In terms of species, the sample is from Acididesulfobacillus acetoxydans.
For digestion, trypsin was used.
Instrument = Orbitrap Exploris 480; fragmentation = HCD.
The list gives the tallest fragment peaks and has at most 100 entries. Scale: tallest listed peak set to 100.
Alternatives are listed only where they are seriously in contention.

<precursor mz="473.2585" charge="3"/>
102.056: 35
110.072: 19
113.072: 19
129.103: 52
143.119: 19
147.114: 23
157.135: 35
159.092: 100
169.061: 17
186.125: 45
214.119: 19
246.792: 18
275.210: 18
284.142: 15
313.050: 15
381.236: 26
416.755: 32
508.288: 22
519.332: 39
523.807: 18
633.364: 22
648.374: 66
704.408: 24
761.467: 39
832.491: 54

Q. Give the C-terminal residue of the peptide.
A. Lysine (K)

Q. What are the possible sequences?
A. EGWNVALEMLKK (very high, 99%)

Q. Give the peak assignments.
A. a(1)+ at 102.06 | y(1)-H2O+ at 129.10 | y(1)+ at 147.11 | W immonium at 159.09 | b(2)-H2O+ at 169.06 | int(NV-CO) at 186.13 | int(NV) at 214.12 | y(2)+ at 275.21 | y(6)++ at 381.24 | y(7)++ at 416.76 | y(4)+ at 519.33 | y(5)+ at 648.37 | y(6)+ at 761.47 | y(7)+ at 832.49

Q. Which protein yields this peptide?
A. ABC transporter (DEACI_2836, A0A8S0VXQ4), residues 128 to 139.

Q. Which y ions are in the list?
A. y1, y2, y4, y5, y6 and y7.